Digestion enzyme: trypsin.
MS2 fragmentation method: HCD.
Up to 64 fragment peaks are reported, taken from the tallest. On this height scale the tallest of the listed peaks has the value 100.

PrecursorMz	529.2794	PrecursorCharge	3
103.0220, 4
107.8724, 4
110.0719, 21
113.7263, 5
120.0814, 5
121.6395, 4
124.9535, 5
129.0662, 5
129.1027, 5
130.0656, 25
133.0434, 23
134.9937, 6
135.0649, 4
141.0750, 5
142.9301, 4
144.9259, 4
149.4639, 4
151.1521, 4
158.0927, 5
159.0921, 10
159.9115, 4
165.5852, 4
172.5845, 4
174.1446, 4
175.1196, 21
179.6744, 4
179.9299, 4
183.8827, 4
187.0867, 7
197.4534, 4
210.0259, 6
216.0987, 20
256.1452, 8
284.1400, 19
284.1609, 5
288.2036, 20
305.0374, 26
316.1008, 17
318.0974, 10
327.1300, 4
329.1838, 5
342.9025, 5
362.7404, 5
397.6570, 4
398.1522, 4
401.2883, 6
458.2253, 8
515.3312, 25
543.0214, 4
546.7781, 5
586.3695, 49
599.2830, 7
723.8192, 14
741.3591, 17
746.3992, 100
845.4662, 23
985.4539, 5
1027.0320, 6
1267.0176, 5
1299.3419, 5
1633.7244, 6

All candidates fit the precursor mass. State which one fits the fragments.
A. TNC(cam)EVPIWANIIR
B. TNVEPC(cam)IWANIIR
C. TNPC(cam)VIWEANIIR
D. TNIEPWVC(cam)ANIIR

(D)

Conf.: 99%
Peak annotations: 175.12 (y1), 288.20 (y2), 401.29 (y3), 515.33 (y4), 586.37 (y5), 746.40 (y6), 845.47 (y7), 216.10 (b2), 329.18 (b3), 458.23 (b4), 741.36 (b6), 158.09 (y1-NH3), 256.15 (internal PW-CO), 284.14 (internal PW), 133.04 (imm C(cam)), 159.09 (imm W)